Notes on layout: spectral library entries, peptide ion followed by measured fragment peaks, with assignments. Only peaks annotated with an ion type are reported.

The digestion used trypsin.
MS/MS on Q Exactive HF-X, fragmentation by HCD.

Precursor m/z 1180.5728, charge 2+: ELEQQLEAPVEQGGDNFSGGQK
225.127 7 b2-H2O
240.102 14 int. EQ-H2O
243.137 10 b2
257.128 13 int. QQ
258.112 11 int. EQ
353.187 9 int. LEQ-H2O
354.170 13 b3-H2O
368.161 12 int. EQQ-H2O
371.198 14 int. LEQ
372.182 8 b3
386.173 9 int. EQQ
389.219 13 y4
476.253 14 y5
482.232 21 b4-H2O
499.257 13 int. LEQQ
500.244 9 b4
610.292 23 b5-H2O
623.325 6 y6
628.303 23 b5
723.377 17 b6-H2O
737.369 15 y7
741.389 19 b6
852.414 11 b7-H2O
870.433 12 b7
909.419 7 y9
923.458 7 b8-H2O
924.447 6 b8-NH3
941.472 17 b8
966.442 28 y10
1077.473 8 y11-NH3
1094.501 10 y11
1223.550 23 y12
1402.653 8 y14-NH3
1419.670 100 y14
1490.708 40 y15
1619.753 19 y16
1732.835 9 y17
Confidence: 99%